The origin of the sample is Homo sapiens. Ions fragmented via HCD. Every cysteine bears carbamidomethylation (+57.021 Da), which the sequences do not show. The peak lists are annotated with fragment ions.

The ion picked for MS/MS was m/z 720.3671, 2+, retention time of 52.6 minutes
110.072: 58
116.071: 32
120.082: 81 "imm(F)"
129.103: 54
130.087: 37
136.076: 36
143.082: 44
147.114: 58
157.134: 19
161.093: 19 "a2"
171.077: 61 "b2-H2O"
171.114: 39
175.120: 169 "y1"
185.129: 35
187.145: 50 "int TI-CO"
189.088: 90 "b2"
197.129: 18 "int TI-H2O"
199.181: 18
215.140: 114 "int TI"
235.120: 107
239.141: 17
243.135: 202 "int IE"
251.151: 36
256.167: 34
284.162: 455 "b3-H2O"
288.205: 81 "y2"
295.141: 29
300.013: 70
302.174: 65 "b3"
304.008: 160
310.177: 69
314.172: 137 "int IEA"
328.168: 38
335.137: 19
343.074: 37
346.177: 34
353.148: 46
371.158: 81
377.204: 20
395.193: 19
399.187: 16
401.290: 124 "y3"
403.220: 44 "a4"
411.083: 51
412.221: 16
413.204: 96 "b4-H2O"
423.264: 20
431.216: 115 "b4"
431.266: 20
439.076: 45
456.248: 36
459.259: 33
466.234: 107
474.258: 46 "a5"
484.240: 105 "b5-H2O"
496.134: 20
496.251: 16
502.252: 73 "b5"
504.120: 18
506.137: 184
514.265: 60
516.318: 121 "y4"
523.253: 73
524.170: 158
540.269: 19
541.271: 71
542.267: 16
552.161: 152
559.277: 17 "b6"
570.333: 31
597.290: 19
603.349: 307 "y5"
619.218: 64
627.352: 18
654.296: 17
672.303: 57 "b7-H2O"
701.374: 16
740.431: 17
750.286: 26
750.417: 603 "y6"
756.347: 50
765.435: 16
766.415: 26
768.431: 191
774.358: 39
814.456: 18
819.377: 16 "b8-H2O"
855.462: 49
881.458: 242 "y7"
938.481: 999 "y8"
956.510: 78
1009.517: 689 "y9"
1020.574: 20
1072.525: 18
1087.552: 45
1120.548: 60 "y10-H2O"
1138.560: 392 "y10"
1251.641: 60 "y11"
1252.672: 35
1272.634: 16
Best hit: STIEAGMFSDLIR
Probability correct: 99%
Next best: none
Molecular formula: C62H102N16O21S
Precursor error: +4.9 ppm
Intensity explained: 64%
Backbone bonds with an ion: 11 of 12
Protein's organism: Homo sapiens
Residues the ladder does not order: S1-T2